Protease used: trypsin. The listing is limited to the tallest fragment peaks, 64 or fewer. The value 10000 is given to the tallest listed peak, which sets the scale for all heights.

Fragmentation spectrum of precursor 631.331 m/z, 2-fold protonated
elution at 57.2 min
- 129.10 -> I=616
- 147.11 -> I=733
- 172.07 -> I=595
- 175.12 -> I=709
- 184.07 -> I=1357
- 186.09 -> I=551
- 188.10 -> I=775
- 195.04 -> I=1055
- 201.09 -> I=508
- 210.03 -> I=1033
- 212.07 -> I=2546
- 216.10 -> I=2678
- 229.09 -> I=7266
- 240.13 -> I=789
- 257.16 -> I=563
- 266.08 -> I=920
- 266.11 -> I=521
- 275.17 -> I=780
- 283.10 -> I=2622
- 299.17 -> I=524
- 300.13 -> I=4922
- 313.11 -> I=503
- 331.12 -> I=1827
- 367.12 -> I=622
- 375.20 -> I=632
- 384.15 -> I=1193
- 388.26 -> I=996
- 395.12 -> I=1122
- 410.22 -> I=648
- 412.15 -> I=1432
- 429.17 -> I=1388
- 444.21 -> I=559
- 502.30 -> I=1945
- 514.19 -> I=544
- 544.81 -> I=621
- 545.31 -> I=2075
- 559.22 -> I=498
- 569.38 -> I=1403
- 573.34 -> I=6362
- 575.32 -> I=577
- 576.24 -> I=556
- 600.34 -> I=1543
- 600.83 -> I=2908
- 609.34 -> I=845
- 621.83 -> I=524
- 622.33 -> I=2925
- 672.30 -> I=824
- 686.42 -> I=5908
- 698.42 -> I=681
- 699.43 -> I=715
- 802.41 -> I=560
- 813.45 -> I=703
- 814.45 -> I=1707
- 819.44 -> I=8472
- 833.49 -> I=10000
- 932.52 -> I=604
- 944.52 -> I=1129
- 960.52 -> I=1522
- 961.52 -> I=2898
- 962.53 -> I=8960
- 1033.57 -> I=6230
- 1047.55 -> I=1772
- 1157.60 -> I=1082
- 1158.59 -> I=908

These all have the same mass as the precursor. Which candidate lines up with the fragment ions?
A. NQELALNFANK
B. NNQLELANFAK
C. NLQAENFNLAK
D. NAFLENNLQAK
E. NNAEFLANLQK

E

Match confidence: 0.99
Matched peaks: y1-H2O 129.10, y1 147.11, internal NA 186.09, internal AE 201.09, b2-NH3 212.07, b2 229.09, y2-H2O 257.16, y2 275.17, b3-NH3 283.10, internal LAN 299.17, b3 300.13, y3 388.26, b4-NH3 412.15, b4 429.17, y4 502.30, b5-NH3 559.22, y5 573.34, b5 576.24, p-H2O^2+ 622.33, b6-NH3 672.30, y6 686.42, y7 833.49, y8-H2O 944.52, y8 962.53, y9 1033.57
Another precursor seems to contribute: NTDIPFSINNK (2+, m/z 631.82): b2 216.10, b3 331.12, y3 375.20, b4 444.21, y5 575.32, y7 819.44, y8 932.52, y9 1047.55